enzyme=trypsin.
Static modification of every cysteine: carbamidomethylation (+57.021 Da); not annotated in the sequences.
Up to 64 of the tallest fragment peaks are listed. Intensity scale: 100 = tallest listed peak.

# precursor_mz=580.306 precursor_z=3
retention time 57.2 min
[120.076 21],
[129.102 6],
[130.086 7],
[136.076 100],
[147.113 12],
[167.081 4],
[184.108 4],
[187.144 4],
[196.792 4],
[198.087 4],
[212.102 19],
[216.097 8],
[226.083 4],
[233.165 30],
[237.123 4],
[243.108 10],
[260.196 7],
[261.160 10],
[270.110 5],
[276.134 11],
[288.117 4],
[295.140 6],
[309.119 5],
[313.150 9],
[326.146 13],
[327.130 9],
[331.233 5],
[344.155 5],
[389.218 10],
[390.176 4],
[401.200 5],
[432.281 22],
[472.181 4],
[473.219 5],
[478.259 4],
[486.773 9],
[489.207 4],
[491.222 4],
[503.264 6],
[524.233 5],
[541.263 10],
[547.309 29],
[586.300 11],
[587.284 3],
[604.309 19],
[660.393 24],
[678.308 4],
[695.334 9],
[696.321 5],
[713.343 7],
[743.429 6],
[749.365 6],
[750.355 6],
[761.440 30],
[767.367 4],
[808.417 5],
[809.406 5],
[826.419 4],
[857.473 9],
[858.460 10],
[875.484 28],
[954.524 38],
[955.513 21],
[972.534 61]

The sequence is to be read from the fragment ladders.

The precursor at m/z 580.306, charge 3+, has a neutral mass of 1737.896 Da.

y series read C-terminus first; origin at water plus a proton (19.018):
y1 147.113: +128.095 = K
y2 260.196: +113.083 = L/I
y3 331.233: +71.037 = A
y4 432.281: +101.048 = T
y5 547.309: +115.028 = D
y6 660.393: +113.084 = L/I
y7 761.440: +101.047 = T
y8 875.484: +114.044 = N
y9 972.534: +97.050 = P
MH+ - last y ion: 766.37 = a gap of unknown composition

We read the b series from the N-terminus, starting from a proton (1.007):
b2 261.160: +260.153 = perhaps F + L/I (order unknown)
b3 389.218: +128.058 = Q
b4 503.264: +114.046 = N
b5 604.309: +101.045 = T
b6 767.367: +163.058 = Y

These singly charged ions give only part of the sequence: [260.153]QNTYPNTLDTALK. Any L could be I.

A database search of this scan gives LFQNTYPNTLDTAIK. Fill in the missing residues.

Gap 260.153 -> LF (260.152)
The whole peptide comes to 1737.894 Da, against 1737.896 measured.

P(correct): 0.99
Peaks accounted for: 147.113 y1; 260.196 y2; 331.233 y3; 432.281 y4; 547.309 y5; 660.393 y6; 761.440 y7; 875.484 y8; 972.534 y9; 486.773 y9++; 261.160 b2; 389.218 b3; 503.264 b4; 604.309 b5; 767.367 b6; 129.102 y1-H2O; 130.086 y1-NH3; 743.429 y7-H2O; 857.473 y8-H2O; 858.460 y8-NH3; 954.524 y9-H2O; 955.513 y9-NH3; 478.259 y9-NH3++; 586.300 b5-H2O; 587.284 b5-NH3; 749.365 b6-H2O; 233.165 a2; 184.108 internal-PN-CO; 198.087 internal-NT-H2O; 212.102 internal-PN; 216.097 internal-NT; 243.108 internal-QN; 270.110 internal-DTA-H2O; 276.134 internal-FQ; 288.117 internal-DTA; 295.140 internal-PNT-H2O; 313.150 internal-PNT; 326.146 internal-QNT-H2O; 344.155 internal-QNT; 390.176 internal-FQN; 401.200 internal-LDTA; 491.222 internal-FQNT; 541.263 internal-PNTLD; 136.076 Y immonium